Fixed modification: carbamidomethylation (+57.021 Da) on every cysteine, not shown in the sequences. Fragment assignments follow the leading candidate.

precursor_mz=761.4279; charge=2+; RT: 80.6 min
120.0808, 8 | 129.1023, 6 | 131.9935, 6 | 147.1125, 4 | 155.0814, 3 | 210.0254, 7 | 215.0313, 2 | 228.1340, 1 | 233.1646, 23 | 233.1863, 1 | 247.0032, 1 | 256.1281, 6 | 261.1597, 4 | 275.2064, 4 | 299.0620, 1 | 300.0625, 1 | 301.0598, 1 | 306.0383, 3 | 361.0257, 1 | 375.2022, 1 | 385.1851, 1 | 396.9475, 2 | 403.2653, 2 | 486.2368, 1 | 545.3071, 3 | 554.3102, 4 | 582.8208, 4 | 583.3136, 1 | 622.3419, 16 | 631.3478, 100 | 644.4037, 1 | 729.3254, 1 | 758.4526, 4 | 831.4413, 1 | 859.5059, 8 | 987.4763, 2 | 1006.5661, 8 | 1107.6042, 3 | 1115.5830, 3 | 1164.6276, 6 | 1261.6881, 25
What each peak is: y(11)(2+) (631.3478), y(11) (1261.6881), a(2) (233.1646), y(11)-H2O(2+) (622.3419), immonium F (120.0808), y(8) (1006.5661), y(7) (859.5059), y(10) (1164.6276), y(1)-H2O (129.1023), int(PGT) (256.1281), y(6) (758.4526), y(10)(2+) (582.8208), y(1) (147.1125), y(2) (275.2064), b(2) (261.1597), y(9)(2+) (554.3102), y(9) (1107.6042), int(PG) (155.0814), y(9)-H2O(2+) (545.3071), y(3) (403.2653), y(5) (644.4037)
Candidate: FIPGTFTNQIQKK (99%)
Molecular formula: C71H112N18O19
Calculated monoisotopic mass: 1520.8351 Da
Mass error: +4.0 ppm
Share of listed intensity explained: 86%
Bond coverage: 10 of 12
Measured neutral mass: 1520.841 Da
Residues whose order the peaks leave open: F1-I2, Q9-I10

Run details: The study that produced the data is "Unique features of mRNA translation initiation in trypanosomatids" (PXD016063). The study's record names Leishmania tarentolae and Trypanosoma cruzi strain CL Brener. Protein cleavage by trypsin. Spectra from Q Exactive.